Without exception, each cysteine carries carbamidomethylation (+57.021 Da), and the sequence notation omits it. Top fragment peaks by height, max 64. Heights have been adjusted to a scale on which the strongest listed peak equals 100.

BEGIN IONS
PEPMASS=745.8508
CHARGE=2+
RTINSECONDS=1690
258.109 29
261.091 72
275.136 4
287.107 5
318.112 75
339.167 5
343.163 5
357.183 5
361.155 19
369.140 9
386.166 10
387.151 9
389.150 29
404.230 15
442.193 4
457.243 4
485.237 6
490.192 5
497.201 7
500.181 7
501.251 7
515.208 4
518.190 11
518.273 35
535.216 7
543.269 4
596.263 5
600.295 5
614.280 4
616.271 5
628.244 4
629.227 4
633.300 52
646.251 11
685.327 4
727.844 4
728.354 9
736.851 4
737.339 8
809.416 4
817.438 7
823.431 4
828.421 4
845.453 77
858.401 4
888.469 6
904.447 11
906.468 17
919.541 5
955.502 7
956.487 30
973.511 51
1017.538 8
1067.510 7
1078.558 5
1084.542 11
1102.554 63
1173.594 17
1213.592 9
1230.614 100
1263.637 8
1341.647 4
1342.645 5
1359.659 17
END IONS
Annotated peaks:
  404.230 y3
  518.273 y4
  633.300 y5
  845.453 y7
  973.511 y8
  1102.554 y9
  1173.594 y10
  1230.614 y11
  1359.659 y12
  261.091 b2
  318.112 b3
  389.150 b4
  518.190 b5
  646.251 b6
  858.401 b8
  501.251 y4-NH3
  616.271 y5-NH3
  828.421 y7-NH3
  955.502 y8-H2O
  956.487 y8-NH3
  1084.542 y9-H2O
  543.269 y9-NH3(2+)
  1213.592 y11-NH3
  1341.647 y12-H2O
  500.181 b5-H2O
  628.244 b6-H2O
  629.227 b6-NH3
  361.155 a4
  736.851 precursor-H2O(2+)
  737.339 precursor-NH3(2+)
  258.109 internal EQ
  343.163 internal LDN
  386.166 internal GAEQ
  387.151 internal EGAE
  1342.645 y12-H2O isotope
Possible peptides:
#1 MEGAEQVLDNWAK - firm
Mods: none
Precursor error: -0.1 ppm
Cleavages seen: 9 of 12
Protein's organism: Myxococcus xanthus
Precursor neutral mass: 1489.687 Da

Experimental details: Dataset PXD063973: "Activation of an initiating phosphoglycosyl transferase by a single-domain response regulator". The analysed material came from Myxococcus xanthus DK 1622. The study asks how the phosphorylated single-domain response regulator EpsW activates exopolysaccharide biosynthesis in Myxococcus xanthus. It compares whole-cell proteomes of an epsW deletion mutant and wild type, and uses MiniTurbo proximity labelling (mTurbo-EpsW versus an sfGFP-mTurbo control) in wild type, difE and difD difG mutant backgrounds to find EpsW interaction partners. Recorded for this sample: strain: DK1622 background; material: cells. Protease: trypsin. Peptides were fragmented with HCD and the spectra were recorded on Orbitrap Exploris 480.